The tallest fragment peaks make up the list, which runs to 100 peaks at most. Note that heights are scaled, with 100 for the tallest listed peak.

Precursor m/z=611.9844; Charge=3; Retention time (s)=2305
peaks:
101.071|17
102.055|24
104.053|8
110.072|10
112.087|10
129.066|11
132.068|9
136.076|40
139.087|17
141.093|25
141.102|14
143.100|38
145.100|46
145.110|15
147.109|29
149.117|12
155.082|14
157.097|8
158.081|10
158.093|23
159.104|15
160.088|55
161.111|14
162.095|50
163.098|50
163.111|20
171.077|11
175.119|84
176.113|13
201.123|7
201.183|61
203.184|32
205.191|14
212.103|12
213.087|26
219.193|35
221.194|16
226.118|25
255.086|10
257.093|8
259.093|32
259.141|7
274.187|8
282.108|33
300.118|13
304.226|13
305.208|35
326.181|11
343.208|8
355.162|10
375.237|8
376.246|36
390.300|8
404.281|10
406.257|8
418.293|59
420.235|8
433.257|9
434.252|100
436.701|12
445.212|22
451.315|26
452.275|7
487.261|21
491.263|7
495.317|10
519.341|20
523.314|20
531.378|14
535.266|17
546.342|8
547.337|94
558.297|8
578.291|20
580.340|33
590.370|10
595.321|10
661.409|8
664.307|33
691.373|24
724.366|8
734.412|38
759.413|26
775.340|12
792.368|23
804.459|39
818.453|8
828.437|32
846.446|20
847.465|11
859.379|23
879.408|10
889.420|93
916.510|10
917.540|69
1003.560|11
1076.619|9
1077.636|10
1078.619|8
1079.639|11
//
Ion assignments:
- 175.119: y1 +R
- 274.187: y2 +V
- 375.237: y3 +T
- 535.266: y4 +C[Carbamidomethyl]
- 664.307: y5 +E
- 792.368: y6 +Q
- 889.420: y7 +P
- 445.212: y7^2
- 434.252: b1 +[iTRAQ8plex]-E
- 547.337: b2 +L
- 759.413: b4 +PD
- 846.446: b5 +S
- 158.093: y1-17
- 775.340: y6-17
- 436.701: y7-17^2
- 828.437: b5-18
- 406.257: a1
- 519.341: a2
- 818.453: a5
- 282.108: internal PDS-18
- 300.118: internal PDS
- 355.162: internal PQE
- 101.071: immonium Q
- 102.055: immonium E
- 112.087: immonium R-17
Top hit: [iTRAQ8plex]-ELPDSVPQEC[Carbamidomethyl]TVR
Reliability: secure, 99%
Lower-ranked matches: nothing close
Molecular formula: C70[13C]7H128N21[15N]O27S; Calculated monoisotopic mass: 1832.9245 Da; Matched intensity: 33%; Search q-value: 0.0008

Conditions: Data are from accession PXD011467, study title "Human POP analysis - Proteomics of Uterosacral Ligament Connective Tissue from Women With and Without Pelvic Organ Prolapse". Organism of origin: Homo sapiens. The study looks for proteins that differ in uterosacral ligament connective tissue between women with pelvic organ prolapse and control women. Tissue from four prolapse patients and four controls was labelled with iTRAQ, and the labelled samples were pooled and analysed together; candidates were checked by western blot. Recorded for this sample: material: uterosacral ligament connective tissue. Cleaved with trypsin. What were the spectra measured on? Q Exactive.